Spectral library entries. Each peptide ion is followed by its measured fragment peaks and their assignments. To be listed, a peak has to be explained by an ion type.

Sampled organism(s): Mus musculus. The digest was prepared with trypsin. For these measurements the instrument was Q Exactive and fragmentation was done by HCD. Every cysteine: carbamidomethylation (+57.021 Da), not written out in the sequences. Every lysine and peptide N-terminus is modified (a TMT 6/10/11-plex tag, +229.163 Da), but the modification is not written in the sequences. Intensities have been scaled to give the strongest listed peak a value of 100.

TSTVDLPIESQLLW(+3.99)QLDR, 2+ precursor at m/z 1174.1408
733.393 100 b5+; 230.170 38 whole tag; 175.119 36 y1+; 519.298 26 b3+; 846.477 25 b6+
331.218 20 b1+; 418.250 18 b2+; 1502.802 14 y12+ iso1; 303.223 13 a1+; 618.366 12 b4+
491.303 11 a3+; 1615.889 11 y13+ iso1; 704.336 11 y5-NH3+; 1501.802 10 y12+; 501.288 9 b3-H2O+
183.149 9 LP-CO internal; 1614.885 7 y13+; 590.371 7 a4+; 340.187 6 PIE internal; 211.144 6 LP internal
1162.623 6 y9+; 715.381 5 b5-H2O+; 390.255 5 a2+; 600.356 5 b4-H2O+; 158.093 5 y1-NH3+
400.239 4 b2-H2O+; 403.230 3 y3+; 216.098 3 SQ internal; 668.359 3 PIESQL internal; 329.182 3 SQL internal
818.485 3 a6+; 834.446 3 y6+; 721.362 3 y5+; 112.087 3 imm R-NH3; 555.278 3 PIESQ internal
531.288 3 y4+; 432.224 2 LW(+3.99)Q internal; 1730.923 2 y14+ iso1; 290.145 2 y2+; 943.534 2 b7+
1057.616 2 b8+ iso1; 1056.610 2 b8+; 1291.661 2 y10+; 386.203 2 y3-NH3+; 101.071 2 imm Q
947.530 2 y7+; 273.119 2 y2-NH3+; 1729.909 1 y14+; 828.469 1 b6-H2O+; 214.155 1 QL-CO internal
514.263 1 y4-NH3+; 319.141 1 W(+3.99)Q internal; 427.220 1 PIES internal; 157.108 1 y1-H2O+; 242.150 1 QL internal
Assignment confidence: 90%